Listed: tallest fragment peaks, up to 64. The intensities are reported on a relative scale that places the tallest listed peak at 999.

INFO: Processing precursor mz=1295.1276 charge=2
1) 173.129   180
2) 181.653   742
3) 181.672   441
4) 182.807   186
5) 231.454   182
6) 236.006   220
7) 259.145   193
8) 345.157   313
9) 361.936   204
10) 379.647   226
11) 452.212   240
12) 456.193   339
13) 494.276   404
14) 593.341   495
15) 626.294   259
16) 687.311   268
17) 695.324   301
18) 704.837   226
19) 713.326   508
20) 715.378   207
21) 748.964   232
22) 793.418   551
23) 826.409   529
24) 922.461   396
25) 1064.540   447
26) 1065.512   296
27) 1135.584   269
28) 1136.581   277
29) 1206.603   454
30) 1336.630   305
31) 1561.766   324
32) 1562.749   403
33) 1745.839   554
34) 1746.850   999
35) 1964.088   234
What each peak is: 173.129 = a2, 259.145 = y2-NH3, 345.157 = int(TWG), 494.276 = y4, 593.341 = y5, 713.326 = b7-H2O, 793.418 = y7, 826.409 = b8-H2O, 922.461 = y8, 1064.540 = y10, 1135.584 = y11, 1136.581 = y11 isotope, 1206.603 = y12, 1561.766 = y15, 1745.839 = y17, 1746.850 = y17 isotope
Best hit: TVGETWGLPSPEEAAAAEAEVFATR
Chance of being right: 90%
Mods: none
Theoretical neutral mass: 2588.2395 Da
Error: +0.5 ppm
Matched intensity: 56%
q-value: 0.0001
Protein: ESX-1 secretion-associated protein EspD (espD, P9WJD5)
Measured neutral mass: 2588.241 Da

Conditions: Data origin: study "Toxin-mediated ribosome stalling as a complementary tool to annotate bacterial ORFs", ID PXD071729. Sample from Mycobacterium tuberculosis H37Rv. Digestion of the proteins employed trypsin. Instrument = Orbitrap Eclipse.